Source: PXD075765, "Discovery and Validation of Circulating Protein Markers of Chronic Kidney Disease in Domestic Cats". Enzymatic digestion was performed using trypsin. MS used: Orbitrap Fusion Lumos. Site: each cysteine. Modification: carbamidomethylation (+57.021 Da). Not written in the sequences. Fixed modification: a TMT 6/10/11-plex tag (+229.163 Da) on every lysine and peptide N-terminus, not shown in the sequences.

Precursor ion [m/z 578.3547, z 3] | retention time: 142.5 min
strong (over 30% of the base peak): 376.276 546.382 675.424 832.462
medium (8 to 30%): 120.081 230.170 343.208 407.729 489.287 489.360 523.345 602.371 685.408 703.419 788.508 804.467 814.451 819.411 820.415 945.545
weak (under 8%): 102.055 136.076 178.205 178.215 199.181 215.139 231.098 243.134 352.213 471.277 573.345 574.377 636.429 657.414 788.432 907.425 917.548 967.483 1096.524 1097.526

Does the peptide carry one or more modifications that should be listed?
No, nothing to report.

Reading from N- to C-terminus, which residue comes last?
Lysine (K)

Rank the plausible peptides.
GTTLTEILEGLK, 99%

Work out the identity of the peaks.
{"immonium E": 102.055, "TL internal": 215.139, "whole tag": 230.170, "TE internal": 231.098, "EI internal": 243.134, "y1+": 376.276, "b3-H2O+": 471.277, "b3+": 489.287, "y2+": 489.360, "y3+": 546.382, "a4+": 574.377, "b4+": 602.371, "y4-H2O+": 657.414, "y4+": 675.424, "b5-H2O+": 685.408, "b5+": 703.419, "y5+": 788.508, "a6+": 804.467, "b6-H2O+": 814.451, "b6+": 832.462, "a7+": 917.548, "b7+": 945.545}

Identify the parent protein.
Serpin domain-containing protein (SERPINA3, A0ABI7Y170), residues 123 to 134.

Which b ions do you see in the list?
b3, b4, b5, b6 and b7.

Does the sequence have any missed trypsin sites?
Zero.